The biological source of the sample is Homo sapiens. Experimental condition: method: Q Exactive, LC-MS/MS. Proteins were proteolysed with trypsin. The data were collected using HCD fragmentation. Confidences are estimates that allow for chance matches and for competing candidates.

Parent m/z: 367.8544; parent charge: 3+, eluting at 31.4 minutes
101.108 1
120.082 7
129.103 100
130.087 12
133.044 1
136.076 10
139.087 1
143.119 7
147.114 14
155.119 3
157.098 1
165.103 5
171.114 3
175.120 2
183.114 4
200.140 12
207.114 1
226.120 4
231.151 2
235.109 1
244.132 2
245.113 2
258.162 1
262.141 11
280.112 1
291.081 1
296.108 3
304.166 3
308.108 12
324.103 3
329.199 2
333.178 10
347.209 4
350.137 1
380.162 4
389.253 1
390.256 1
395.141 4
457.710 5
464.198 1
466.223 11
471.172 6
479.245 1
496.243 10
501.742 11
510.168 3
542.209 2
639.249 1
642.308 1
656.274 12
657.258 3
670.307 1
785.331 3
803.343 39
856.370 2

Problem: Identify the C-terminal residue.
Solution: Lysine, written K.

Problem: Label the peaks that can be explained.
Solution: 101.108 is imm. K, 120.082 is imm. F, 129.103 is y1-H2O, 130.087 is y1-NH3, 133.044 is imm. C(cam), 136.076 is imm. Y, 143.119 is a2, 147.114 is y1, 171.114 is b2, 200.140 is internal AK, 207.114 is internal YA-CO, 235.109 is internal YA, 244.132 is y2-H2O, 245.113 is y2-NH3, 262.141 is y2, 280.112 is internal FC[Carbamidomethyl]-CO, 296.108 is internal C[Carbamidomethyl]Y-CO, 308.108 is internal FC[Carbamidomethyl], 324.103 is internal C[Carbamidomethyl]Y, 333.178 is y3, 347.209 is internal AKF, 350.137 is internal YAD, 395.141 is internal C[Carbamidomethyl]YA, 457.710 is y7-NH3^2, 466.223 is y7^2, 471.172 is internal FC[Carbamidomethyl]Y, 496.243 is y4, 501.742 is y8^2, 510.168 is internal C[Carbamidomethyl]YAD, 542.209 is internal FC[Carbamidomethyl]YA, 639.249 is y5-NH3, 656.274 is y5, 785.331 is y6-H2O, 803.343 is y6

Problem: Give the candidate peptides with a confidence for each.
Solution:
1) VAKFC[Carbamidomethyl]YADK (confidence 99%)

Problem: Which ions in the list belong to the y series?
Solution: y1, y2, y3, y4, y5, y6, y7 and y8.